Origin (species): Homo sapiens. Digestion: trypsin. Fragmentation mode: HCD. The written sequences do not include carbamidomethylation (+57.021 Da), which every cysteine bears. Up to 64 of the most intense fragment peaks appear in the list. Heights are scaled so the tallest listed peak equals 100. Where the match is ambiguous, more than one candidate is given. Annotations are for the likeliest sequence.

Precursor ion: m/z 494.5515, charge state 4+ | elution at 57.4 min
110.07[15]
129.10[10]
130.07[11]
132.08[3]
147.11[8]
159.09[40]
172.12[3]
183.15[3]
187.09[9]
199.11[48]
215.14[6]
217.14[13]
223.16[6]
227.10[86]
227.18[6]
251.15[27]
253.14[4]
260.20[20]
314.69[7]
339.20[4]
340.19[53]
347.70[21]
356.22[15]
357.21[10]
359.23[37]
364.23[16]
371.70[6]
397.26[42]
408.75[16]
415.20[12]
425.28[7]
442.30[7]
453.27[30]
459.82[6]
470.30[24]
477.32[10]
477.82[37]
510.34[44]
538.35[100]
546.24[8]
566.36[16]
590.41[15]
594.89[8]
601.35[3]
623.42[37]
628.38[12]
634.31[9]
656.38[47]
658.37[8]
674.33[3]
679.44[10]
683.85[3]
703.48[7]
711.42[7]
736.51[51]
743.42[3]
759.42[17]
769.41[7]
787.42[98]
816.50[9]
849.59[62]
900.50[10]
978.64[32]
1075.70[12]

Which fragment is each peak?
147.11 (y1) | 260.20 (y2) | 397.26 (y3) | 510.34 (y4) | 623.42 (y5) | 736.51 (y6) | 849.59 (y7) | 978.64 (y8) | 1075.70 (y9) | 538.35 (y9 2+) | 359.23 (y9 3+) | 594.89 (y10 2+) | 357.21 (b3) | 470.30 (b4) | 656.38 (b5) | 787.42 (b6) | 900.50 (b7) | 129.10 (y1-H2O) | 339.20 (b3-H2O) | 340.19 (b3-NH3) | 453.27 (b4-NH3) | 769.41 (b6-H2O) | 442.30 (a4) | 628.38 (a5) | 759.42 (a6) | 199.11 (internal PE-CO) | 223.16 (internal IH-CO) | 227.10 (internal PE) | 227.18 (internal IL) | 251.15 (internal IH) | 364.23 (internal IIH) | 415.20 (internal DLW) | 477.32 (internal LIIH) | 546.24 (internal DLWM) | 566.36 (internal PEILI) | 679.44 (internal PEILII) | 110.07 (immonium H) | 159.09 (immonium W)

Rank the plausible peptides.
  KLDLWMLPEILIIHLK: 99%

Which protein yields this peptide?
Ubiquitin carboxyl-terminal hydrolase 11 (USP11, P51784), residues 814 to 829.